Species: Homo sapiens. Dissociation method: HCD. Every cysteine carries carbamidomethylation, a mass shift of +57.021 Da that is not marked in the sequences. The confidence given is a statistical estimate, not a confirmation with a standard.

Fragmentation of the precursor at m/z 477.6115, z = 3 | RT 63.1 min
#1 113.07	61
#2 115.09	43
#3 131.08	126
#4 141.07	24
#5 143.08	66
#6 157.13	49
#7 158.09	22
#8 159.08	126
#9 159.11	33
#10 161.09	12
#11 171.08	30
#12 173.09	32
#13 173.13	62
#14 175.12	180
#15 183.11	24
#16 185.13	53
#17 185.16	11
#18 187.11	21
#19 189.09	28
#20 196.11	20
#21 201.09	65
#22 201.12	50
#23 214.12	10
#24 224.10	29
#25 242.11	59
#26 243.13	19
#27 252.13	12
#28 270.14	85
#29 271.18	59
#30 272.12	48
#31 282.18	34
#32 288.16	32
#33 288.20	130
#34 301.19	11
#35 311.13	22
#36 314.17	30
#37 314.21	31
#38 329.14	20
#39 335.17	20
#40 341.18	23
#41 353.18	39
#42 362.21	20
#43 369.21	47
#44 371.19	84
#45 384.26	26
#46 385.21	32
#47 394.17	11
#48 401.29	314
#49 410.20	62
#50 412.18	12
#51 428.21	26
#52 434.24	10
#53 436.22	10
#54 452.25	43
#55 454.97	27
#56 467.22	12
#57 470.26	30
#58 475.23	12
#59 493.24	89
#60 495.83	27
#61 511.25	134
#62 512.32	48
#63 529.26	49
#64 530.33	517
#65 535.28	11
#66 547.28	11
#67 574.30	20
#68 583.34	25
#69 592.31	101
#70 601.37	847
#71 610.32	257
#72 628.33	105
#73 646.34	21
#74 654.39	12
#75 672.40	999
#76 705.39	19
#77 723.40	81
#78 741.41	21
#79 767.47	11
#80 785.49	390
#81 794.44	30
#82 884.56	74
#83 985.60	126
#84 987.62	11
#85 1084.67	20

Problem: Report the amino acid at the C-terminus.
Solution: Arginine, i.e. R.

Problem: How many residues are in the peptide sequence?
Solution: Number of residues: 14.

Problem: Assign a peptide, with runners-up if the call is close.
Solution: GTTSVTVLAAELLR
Chance of being right: 0.99

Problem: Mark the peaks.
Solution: 175.12 [y1], 288.20 [y2], 401.29 [y3], 530.33 [y4], 601.37 [y5], 301.19 [y5(2+)], 672.40 [y6], 785.49 [y7], 884.56 [y8], 985.60 [y9], 1084.67 [y10], 159.08 [b2], 547.28 [b6], 646.34 [b7], 158.09 [y1-NH3], 271.18 [y2-NH3], 384.26 [y3-NH3], 512.32 [y4-H2O], 654.39 [y6-H2O], 767.47 [y7-H2O], 141.07 [b2-H2O], 242.11 [b3-H2O], 329.14 [b4-H2O], 428.21 [b5-H2O], 529.26 [b6-H2O], 628.33 [b7-H2O], 741.41 [b8-H2O], 131.08 [a2], 115.09 [internal AA-CO], 143.08 [internal AA], 157.13 [internal LA-CO], 159.11 [internal SV-CO], 161.09 [internal TS-CO], 171.08 [internal TS-H2O], 173.09 [internal AE-CO], 173.13 [internal VT-CO], 183.11 [internal VT-H2O], 185.13 [internal LA], 187.11 [internal SV], 189.09 [internal TS], 201.09 [internal AE], 201.12 [internal VT], 243.13 [internal EL], 270.14 [internal TSV-H2O], 272.12 [internal AAE], 288.16 [internal TSV], 314.17 [internal AEL], 314.21 [internal TVL], 385.21 [internal LAAE]